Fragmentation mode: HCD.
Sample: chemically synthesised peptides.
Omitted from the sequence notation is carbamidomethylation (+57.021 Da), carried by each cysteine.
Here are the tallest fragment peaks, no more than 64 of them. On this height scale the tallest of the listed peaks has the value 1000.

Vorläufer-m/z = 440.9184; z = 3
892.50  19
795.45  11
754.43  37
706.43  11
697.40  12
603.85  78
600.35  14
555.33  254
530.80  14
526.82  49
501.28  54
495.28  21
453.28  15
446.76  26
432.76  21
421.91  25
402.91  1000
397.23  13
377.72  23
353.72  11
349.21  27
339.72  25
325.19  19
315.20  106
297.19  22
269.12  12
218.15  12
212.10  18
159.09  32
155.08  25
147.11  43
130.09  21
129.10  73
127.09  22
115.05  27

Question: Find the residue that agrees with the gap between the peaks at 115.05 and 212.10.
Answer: Gap: 97.05 | Match: proline (P) | Residue mass: 97.05

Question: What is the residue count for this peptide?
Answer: 14 residues long.

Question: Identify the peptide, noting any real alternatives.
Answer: GGPGGLKGPVWPAK
Assignment confidence: 0.99

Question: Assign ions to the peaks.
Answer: 402.91 [y12^3+], 555.33 [y11^2+], 315.20 [y3], 603.85 [y12^2+], 129.10 [y1-H2O], 501.28 [y4], 526.82 [y10^2+], 147.11 [y1], 754.43 [y7], 159.09 [imm. W], 349.21 [y6^2+], 115.05 [b2], 421.91 [y13^3+], 377.72 [y7^2+], 297.19 [y3-H2O], 130.09 [y1-NH3], 325.19 [internal-PGGL], 212.10 [b3], 453.28 [internal-PGGLK], 600.35 [y5], 218.15 [y2], 269.12 [b4], 697.40 [y6]